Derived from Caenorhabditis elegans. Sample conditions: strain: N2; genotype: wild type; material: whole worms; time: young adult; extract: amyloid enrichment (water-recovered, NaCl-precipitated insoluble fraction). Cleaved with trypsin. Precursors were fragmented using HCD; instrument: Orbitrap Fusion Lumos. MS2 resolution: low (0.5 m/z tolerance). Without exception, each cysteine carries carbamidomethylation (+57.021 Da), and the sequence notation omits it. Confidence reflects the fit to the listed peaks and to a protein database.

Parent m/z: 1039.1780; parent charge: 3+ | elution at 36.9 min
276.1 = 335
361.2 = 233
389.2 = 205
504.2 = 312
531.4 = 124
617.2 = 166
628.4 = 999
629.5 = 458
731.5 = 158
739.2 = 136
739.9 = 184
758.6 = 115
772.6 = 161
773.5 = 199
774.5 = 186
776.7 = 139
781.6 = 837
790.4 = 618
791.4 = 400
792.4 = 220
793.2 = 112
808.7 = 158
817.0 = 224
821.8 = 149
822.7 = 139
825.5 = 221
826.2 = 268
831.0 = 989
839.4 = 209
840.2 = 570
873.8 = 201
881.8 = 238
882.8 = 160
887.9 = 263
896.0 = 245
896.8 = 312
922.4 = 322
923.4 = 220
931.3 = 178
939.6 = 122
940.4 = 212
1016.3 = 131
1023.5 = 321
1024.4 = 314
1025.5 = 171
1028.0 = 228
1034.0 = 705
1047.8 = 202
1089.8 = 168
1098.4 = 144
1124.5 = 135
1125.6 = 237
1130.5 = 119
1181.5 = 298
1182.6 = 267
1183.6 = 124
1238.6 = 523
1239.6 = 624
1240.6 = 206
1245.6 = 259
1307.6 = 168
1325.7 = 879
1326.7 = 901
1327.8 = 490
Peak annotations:
361.2: y_3+ +ADR
531.4: y_5+ +GI
628.4: y_6+ +P
791.4: y_7+ +Y
922.4: y_8+ +M
1023.5: y_9+ +T
1124.5: y_10+ +T
1181.5: y_11+ +G
1238.6: y_12+ +G
1325.7: y_13+ +S
276.1: b_2+ +CD
389.2: b_3+ +I
504.2: b_4+ +D
617.2: b_5+ +I
839.4: b_14++
896.0: b_15++ +L
939.6: b_16++ +S
1307.6: y_13-H2O+
629.5: y_6+ 13C
792.4: y_7+ 13C
923.4: y_8+ 13C
1182.6: y_11+ 13C
1326.7: y_13+ 13C
Top hit: CDIDIRKDLYANTVLSGGTTMYPGIADR
Probability correct: 0.99
Chemical formula: C133H215N37O45S2; Share of listed intensity explained: 42%; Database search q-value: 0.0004